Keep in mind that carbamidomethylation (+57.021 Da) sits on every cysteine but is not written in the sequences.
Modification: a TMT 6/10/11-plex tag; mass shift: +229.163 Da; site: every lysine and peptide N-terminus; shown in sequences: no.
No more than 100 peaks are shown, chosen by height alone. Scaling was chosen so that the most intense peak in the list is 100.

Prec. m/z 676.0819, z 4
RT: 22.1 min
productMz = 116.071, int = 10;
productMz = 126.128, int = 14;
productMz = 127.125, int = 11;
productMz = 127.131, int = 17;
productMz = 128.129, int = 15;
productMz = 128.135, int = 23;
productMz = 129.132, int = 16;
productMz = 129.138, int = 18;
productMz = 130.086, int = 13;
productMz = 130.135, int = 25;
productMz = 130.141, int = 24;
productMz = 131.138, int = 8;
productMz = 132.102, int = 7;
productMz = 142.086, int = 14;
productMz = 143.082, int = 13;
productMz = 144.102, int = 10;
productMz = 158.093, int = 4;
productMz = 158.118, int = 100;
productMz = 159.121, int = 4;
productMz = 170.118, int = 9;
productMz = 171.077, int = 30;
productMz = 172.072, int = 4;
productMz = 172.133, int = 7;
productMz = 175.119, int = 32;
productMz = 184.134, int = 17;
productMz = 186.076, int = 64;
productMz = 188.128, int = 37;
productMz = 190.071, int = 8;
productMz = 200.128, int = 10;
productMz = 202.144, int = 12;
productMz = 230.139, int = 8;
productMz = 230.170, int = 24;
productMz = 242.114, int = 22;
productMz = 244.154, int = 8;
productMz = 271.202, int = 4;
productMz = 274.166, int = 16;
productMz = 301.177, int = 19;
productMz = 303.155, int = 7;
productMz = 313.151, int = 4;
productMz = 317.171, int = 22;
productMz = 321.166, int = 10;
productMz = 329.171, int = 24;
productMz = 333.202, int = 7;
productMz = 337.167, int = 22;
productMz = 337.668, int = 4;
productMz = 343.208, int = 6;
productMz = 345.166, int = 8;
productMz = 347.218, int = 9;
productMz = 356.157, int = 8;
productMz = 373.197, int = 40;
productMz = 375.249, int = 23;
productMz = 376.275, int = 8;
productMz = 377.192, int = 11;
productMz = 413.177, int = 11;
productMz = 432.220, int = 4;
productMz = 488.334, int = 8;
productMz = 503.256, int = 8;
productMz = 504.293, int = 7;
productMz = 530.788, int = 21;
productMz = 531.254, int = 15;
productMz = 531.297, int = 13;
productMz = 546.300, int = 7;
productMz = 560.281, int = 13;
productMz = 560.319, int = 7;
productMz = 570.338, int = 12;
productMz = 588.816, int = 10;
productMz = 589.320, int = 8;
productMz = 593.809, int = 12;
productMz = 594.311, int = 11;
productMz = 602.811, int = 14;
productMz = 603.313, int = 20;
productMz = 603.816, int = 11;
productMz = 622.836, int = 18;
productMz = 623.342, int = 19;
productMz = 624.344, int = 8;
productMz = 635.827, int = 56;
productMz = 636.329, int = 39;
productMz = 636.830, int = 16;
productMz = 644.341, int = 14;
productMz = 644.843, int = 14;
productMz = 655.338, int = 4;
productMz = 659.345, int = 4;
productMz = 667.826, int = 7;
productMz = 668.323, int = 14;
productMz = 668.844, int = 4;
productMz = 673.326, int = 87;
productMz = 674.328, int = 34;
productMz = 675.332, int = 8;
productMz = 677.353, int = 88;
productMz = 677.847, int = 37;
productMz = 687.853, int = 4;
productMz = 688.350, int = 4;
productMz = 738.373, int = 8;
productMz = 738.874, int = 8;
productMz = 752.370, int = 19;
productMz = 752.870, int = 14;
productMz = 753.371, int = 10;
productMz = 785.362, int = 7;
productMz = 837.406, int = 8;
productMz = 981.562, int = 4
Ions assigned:
* 126.128 = reporter
* 127.125 = reporter
* 127.131 = reporter
* 128.129 = reporter
* 128.135 = reporter
* 129.132 = reporter
* 129.138 = reporter
* 130.135 = reporter
* 130.141 = reporter
* 131.138 = reporter
* 158.093 = y1-NH3
* 175.119 = y1
* 230.170 = intact tag
* 242.114 = internal P[Oxidation]GA
* 313.151 = internal P[Oxidation]GAA
* 337.167 = y7++
* 337.668 = y7++ M+1
* 356.157 = internal P[Oxidation]GAN
* 413.177 = internal P[Oxidation]GANG
* 432.220 = y4
* 503.256 = y5
* 530.788 = b6++
* 531.254 = b3
* 560.281 = y6
* 593.809 = b8-H2O++
* 594.311 = b8-H2O++ M+1
* 602.811 = b8++
* 603.313 = b8++ M+1
* 603.816 = b8++ M+2
* 659.345 = b9++
* 673.326 = y7
* 674.328 = y7 M+1
* 675.332 = y7 M+2
* 687.853 = b10++
* 688.350 = b10++ M+1
* 752.370 = b11++
* 752.870 = b11++ M+1
* 753.371 = b11++ M+2
* 837.406 = b13++
Candidate sequences: {"GEDGKDGSP[Oxidation]GEP[Oxidation]GANGLP[Oxidation]GAAGER": "75%"}

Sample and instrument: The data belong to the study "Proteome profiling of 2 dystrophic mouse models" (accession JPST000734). Species sampled: Mus musculus. The sample: strain: C57BL/6 background; material: tibialis anterior muscle; health: mixed: healthy and Duchenne muscular dystrophy models; time: 80 weeks of age; multiplexed genotypes: wild type, mdx, mdx52 (3 mice each); fraction: IEF fraction 25. Digestion: trypsin. Fragmentation by HCD; spectra measured on Q Exactive.